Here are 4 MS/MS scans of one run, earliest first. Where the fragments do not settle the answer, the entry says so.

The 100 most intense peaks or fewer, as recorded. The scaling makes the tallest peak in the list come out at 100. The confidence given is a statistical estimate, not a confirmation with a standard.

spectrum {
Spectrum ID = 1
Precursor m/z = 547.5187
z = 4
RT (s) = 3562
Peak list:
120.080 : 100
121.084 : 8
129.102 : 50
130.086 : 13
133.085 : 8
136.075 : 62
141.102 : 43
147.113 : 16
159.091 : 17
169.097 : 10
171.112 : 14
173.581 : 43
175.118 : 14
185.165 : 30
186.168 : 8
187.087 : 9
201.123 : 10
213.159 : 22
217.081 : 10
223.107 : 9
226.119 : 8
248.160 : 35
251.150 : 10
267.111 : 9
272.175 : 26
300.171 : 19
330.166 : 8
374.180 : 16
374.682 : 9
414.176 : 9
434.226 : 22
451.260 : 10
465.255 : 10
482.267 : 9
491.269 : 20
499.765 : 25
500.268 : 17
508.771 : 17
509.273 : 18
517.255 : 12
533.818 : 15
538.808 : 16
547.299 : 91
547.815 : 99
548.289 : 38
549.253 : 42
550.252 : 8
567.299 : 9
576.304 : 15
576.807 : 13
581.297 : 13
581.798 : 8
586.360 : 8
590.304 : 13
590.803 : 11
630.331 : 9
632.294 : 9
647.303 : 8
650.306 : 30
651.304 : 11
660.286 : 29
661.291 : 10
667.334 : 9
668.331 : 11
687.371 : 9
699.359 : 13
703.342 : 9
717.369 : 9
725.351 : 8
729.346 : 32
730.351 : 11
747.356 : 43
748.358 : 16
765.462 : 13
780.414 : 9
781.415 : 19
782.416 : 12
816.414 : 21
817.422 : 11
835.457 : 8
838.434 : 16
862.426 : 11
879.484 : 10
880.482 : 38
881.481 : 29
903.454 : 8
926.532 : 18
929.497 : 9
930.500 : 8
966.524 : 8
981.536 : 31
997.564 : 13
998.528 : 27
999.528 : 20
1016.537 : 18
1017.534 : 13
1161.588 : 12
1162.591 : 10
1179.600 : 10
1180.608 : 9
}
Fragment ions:
ion	m/z
y1+ +K	147.113
y2+ +T	248.160
y4+ +GE	434.226
y5+ +D	549.253
y6+ +T	650.306
y7+ +P	747.356
y7++	374.180
b2+ +LW	300.171
b5+ +LHH	687.371
b6+ +E	816.414
b7+ +L	929.497
b7++	465.255
b8+ +S	1016.537
b8++	508.771
b9+ +Y	1179.600
b9++	590.304
b16+++	647.303
y1-H2O+	129.102
y1-NH3+	130.086
y6-H2O+	632.294
y7-H2O+	729.346
b8-H2O+	998.528
b8-H2O++	499.765
b9-H2O+	1161.588
b9-H2O++	581.297
a2+	272.175
internal LS	201.123
internal TD	217.081
internal LH	251.150
internal HE	267.111
internal ELS	330.166
internal LHHE	517.255
immonium F	120.080
immonium Y	136.075
immonium W	159.091
immonium F 13C	121.084
y7++ 13C	374.682
b8-H2O++ 13C	500.268
b8++ 13C	509.273
y5+ 13C	550.252
b9-H2O++ 13C	581.798
b9++ 13C	590.803
y6+ 13C	651.304
y7-H2O+ 13C	730.351
y7+ 13C	748.358
b6+ 13C	817.422
b7+ 13C	930.500
b8-H2O+ 13C	999.528
b8+ 13C	1017.534
b9-H2O+ 13C	1162.591
b9+ 13C	1180.608
Likeliest peptide: LWLHHELSYFNPTDGETK (99%)
Calculated monoisotopic mass: 2186.0433 Da; Order taken from the database: L1-W2, L3-H5, F10-N11, G15-E16

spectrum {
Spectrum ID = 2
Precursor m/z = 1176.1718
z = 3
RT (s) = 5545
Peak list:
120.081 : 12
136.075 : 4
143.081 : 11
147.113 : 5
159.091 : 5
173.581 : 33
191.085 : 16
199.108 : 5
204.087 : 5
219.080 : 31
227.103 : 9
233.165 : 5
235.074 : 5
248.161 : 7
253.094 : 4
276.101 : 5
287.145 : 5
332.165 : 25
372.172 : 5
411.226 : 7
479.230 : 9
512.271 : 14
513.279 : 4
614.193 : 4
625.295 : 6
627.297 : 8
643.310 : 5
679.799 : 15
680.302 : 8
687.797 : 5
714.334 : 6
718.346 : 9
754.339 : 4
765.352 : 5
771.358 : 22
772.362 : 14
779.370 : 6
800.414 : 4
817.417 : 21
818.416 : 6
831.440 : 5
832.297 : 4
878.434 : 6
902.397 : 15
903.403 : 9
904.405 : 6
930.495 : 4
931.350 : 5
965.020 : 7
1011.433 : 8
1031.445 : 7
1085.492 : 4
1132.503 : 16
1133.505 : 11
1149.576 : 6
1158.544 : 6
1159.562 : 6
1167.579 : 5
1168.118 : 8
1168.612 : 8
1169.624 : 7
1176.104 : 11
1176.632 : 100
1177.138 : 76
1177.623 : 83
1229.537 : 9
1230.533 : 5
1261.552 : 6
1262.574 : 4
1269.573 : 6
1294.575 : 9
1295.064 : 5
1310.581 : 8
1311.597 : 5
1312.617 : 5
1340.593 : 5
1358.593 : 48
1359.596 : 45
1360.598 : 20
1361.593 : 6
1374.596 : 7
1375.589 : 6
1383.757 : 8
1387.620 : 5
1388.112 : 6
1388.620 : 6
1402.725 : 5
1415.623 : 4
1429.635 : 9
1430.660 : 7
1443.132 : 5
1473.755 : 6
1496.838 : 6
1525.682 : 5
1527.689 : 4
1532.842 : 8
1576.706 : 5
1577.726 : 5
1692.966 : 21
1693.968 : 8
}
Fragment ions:
ion	m/z
y1+ +K	147.113
y2+ +T	248.161
y3+ +Y	411.226
y4+ +T	512.271
y5+ +D	627.297
y6+ +S	714.334
y7+ +G	771.358
y8+ +M	902.397
y9+ +E	1031.445
y10+ +T	1132.503
y11+ +E	1261.552
y12+ +P	1358.593
y12++	679.799
y13+ +A	1429.635
y14+ +F	1576.706
b2+ +SM	219.080
b3+ +L	332.165
b4+ +F	479.230
b6+ +M[Oxidation]Q	754.339
y12-H2O+	1340.593
a2+	191.085
internal MGS	276.101
immonium F	120.081
immonium Y	136.075
immonium W	159.091
y4+ 13C	513.279
y12++ 13C	680.302
y7+ 13C	772.362
y8+ 13C	903.403
y8+ 13C2	904.405
y10+ 13C	1133.505
y12+ 13C	1359.596
y12+ 13C2	1360.598
y12+ 13C3	1361.593
Likeliest peptide: SMLFM[Oxidation]QWGQIVDHDMDFAPETEMGSDTYTK (65%); else SMLFMQWGQIVDHDM[Oxidation]DFAPETEMGSDTYTK (35%)
Protein match: Lactoperoxidase (Lpo, Q5SW46); Protein positions: 212-241; Protein's organism: Mus musculus

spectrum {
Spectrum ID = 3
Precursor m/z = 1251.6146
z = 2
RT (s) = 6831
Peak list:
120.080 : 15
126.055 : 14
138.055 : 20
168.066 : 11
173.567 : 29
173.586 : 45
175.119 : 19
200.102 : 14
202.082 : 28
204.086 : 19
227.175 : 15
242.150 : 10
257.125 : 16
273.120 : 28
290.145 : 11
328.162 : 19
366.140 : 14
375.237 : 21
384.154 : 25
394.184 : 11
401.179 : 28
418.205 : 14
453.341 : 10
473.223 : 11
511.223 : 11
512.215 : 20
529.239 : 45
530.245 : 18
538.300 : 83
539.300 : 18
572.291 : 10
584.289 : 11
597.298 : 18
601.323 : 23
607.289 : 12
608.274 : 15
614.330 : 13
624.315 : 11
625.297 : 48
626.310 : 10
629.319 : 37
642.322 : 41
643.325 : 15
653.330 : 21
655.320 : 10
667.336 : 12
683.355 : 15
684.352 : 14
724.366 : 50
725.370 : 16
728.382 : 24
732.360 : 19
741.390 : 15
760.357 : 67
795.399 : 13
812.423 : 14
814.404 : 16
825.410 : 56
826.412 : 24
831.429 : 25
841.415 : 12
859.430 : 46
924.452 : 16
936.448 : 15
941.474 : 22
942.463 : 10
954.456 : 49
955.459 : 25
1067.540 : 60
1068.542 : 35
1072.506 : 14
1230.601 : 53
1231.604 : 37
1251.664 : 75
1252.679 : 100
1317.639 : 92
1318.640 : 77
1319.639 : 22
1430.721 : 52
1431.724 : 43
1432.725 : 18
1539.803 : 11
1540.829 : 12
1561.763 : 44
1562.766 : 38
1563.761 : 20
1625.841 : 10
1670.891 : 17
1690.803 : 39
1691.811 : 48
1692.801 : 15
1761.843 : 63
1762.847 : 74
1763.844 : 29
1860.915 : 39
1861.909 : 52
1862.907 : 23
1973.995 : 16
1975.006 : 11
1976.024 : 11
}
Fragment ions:
ion	m/z
y1+ +R	175.119
y3+ +SI	375.237
y4+ +Y	538.300
y5+ +D	653.330
y6+ +A	724.366
y7+ +T	825.410
y8+ +E	954.456
y9+ +L	1067.540
y10+ +Y	1230.601
y11+ +S	1317.639
y12+ +L	1430.721
y13+ +M	1561.763
y14+ +E	1690.803
y15+ +A	1761.843
y16+ +V	1860.915
y17+ +I	1973.995
b2+ +SN	202.082
b3+ +A	273.120
b4+ +Q	401.179
b5+ +Q	529.239
b6+ +I	642.322
b7+ +V	741.390
b8+ +A	812.423
b9+ +E	941.474
b10+ +M	1072.506
y8-H2O+	936.448
b4-NH3+	384.154
b5-H2O+	511.223
b5-NH3+	512.215
b6-H2O+	624.315
b6-NH3+	625.297
b8-NH3+	795.399
b9-NH3+	924.452
a6+	614.330
internal AQ	200.102
internal QI	242.150
internal QQ	257.125
internal AQQ	328.162
b5+ 13C	530.245
y4+ 13C	539.300
b6+ 13C	643.325
y6+ 13C	725.370
y7+ 13C	826.412
y8+ 13C	955.459
y9+ 13C	1068.542
y10+ 13C	1231.604
y11+ 13C	1318.640
y11+ 13C2	1319.639
y12+ 13C	1431.724
y12+ 13C2	1432.725
y13+ 13C	1562.766
y13+ 13C2	1563.761
y14+ 13C	1691.811
y14+ 13C2	1692.801
y15+ 13C	1762.847
y15+ 13C2	1763.844
y16+ 13C	1861.909
y16+ 13C2	1862.907
y17+ 13C	1975.006
y17+ 13C2	1976.024
Likeliest peptide: SNAQQIVAEMLSYLETADYSIR (99%)
Calculated monoisotopic mass: 2501.2108 Da; Protein match: AP-2 complex subunit alpha-2 (Ap2a2, P17427); Protein positions: 399-420; Protein's organism: Mus musculus; Order taken from the database: S1-N2, S20-I21

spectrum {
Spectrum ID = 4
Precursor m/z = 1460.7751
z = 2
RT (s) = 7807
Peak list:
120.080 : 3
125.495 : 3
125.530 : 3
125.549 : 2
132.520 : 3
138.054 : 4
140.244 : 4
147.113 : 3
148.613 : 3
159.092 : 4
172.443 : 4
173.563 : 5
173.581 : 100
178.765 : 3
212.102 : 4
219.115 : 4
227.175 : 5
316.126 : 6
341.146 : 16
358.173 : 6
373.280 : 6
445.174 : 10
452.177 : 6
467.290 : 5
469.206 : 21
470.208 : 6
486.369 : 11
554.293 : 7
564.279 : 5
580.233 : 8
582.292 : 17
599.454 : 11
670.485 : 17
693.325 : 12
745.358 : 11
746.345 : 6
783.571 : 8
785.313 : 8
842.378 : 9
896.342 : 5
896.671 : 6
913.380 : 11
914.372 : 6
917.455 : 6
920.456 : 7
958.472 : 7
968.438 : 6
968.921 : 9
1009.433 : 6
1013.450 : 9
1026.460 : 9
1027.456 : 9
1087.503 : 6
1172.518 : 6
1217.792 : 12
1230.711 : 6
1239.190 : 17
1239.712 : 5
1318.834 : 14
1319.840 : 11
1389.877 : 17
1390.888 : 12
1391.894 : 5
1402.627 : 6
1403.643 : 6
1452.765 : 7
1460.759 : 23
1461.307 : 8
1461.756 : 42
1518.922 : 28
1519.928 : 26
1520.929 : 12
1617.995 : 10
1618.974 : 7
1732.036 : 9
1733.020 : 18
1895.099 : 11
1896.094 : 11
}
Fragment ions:
ion	m/z
y1+ +K	147.113
y3+ +LL	373.280
y4+ +L	486.369
y5+ +L	599.454
y6+ +A	670.485
y7+ +L	783.571
y8+ +L	896.671
y11+ +SYA	1217.792
y12+ +T	1318.834
y13+ +A	1389.877
y14+ +E	1518.922
y15+ +V	1617.995
y16+ +N	1732.036
y17+ +Y	1895.099
b2+ +WE	316.126
b3+ +E	445.174
b6+ +PDQ	785.313
b7+ +Q	913.380
b8+ +L	1026.460
b11+ +YNV	1402.627
b7-NH3+	896.342
b8-NH3+	1009.433
internal PDQ	341.146
internal PDQQ	469.206
internal PDQQL	582.292
internal PDQQLY	745.358
immonium W	159.092
internal PDQQ 13C	470.208
b8+ 13C	1027.456
y12+ 13C	1319.840
y13+ 13C	1390.888
y13+ 13C2	1391.894
y14+ 13C	1519.928
y14+ 13C2	1520.929
y17+ 13C	1896.094
Likeliest peptide: WEEPDQQLYNVEATSYALLALLLLK (99%)
Calculated monoisotopic mass: 2919.5270 Da; Protein match: Complement C3 (C3, P01027); Protein positions: 1220-1244; Protein's organism: Mus musculus; Order taken from the database: W1-E2, P4-Q6, S15-A17

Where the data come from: Sample from Mus musculus. Sample conditions: material: lacrimal gland; strain: NOR/LtJ (NOD-derived); health: Sjögren's disease model (dry eye); time: 38 weeks of age; extract: urea lysate, S-Trap tryptic digest. enzyme=trypsin. Run on Orbitrap Fusion ETD, fragmented with HCD.